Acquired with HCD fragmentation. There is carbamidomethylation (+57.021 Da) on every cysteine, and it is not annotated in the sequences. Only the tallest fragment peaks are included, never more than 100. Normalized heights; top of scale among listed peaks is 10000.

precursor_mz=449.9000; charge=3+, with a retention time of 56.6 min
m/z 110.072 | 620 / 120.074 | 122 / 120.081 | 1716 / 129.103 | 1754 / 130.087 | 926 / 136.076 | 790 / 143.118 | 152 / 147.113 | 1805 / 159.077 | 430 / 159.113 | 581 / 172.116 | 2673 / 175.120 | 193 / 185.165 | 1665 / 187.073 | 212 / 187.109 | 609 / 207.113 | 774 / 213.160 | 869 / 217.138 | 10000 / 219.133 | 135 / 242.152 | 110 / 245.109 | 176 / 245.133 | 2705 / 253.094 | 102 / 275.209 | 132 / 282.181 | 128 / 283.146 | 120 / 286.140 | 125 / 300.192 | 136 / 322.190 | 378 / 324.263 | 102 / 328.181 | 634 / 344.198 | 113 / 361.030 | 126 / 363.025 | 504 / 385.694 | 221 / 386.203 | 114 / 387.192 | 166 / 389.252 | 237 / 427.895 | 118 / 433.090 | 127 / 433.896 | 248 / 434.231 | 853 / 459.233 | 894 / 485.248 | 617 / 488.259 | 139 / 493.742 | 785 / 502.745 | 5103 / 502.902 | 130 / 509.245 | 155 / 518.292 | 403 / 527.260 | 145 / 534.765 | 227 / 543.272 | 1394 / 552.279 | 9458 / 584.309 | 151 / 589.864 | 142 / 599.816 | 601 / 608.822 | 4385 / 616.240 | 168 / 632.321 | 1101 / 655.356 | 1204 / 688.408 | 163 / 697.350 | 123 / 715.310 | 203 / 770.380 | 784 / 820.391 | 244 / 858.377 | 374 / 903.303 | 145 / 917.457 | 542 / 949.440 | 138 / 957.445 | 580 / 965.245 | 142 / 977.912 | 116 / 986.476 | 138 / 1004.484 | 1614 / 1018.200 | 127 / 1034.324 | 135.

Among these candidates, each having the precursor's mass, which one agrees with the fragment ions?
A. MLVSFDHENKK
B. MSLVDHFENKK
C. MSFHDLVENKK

The answer is A, MLVSFDHENKK.

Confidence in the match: probable
What each peak is: 110.072 = H immonium, 120.081 = F immonium, 129.103 = y1-H2O, 130.087 = y1-NH3, 147.113 = y1, 159.113 = int(VS-CO), 185.165 = int(LV-CO), 187.109 = int(VS), 213.160 = int(LV), 217.138 = a2, 245.133 = b2, 253.094 = int(DH), 275.209 = y2, 282.181 = int(LVS-H2O), 300.192 = int(LVS), 328.181 = y5^2+, 344.198 = b3, 385.694 = y6^2+, 389.252 = y3, 459.233 = y7^2+, 493.742 = y8-H2O^2+, 502.745 = y8^2+, 509.245 = int(HENK), 518.292 = y4, 543.272 = y9-H2O^2+, 552.279 = y9^2+, 599.816 = y10-H2O^2+, 608.822 = y10^2+, 655.356 = y5, 770.380 = y6, 917.457 = y7, 986.476 = y8-H2O, 1004.484 = y8